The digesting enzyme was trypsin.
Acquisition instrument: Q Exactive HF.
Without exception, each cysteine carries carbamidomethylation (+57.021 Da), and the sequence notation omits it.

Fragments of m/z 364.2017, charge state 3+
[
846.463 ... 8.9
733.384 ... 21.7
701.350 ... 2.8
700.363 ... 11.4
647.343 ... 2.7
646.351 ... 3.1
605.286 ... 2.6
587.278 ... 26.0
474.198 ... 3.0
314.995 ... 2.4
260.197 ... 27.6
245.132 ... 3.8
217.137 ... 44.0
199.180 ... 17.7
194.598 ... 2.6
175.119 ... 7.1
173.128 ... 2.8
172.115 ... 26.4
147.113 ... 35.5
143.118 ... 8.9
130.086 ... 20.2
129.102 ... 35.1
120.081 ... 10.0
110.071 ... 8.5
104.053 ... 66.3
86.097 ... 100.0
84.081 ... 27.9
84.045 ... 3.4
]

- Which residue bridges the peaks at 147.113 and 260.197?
  That is a gap of 113.084, so it matches leucine or isoleucine (L/I) (residue mass 113.084).

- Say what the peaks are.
  84.08 [immonium K-NH3], 86.10 [immonium L/I], 104.05 [immonium M], 129.10 [y1-H2O], 130.09 [y1-NH3], 147.11 [y1], 217.14 [a2], 245.13 [b2], 260.20 [y2], 474.20 [int. SDRD], 646.35 [y5], 733.38 [y6], 846.46 [y7]

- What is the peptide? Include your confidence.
  MLLSDRDIK
P(correct): 99%

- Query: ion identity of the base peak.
  The ion immonium L/I accounts for m/z 86.097: the immonium ion of leucine or isoleucine.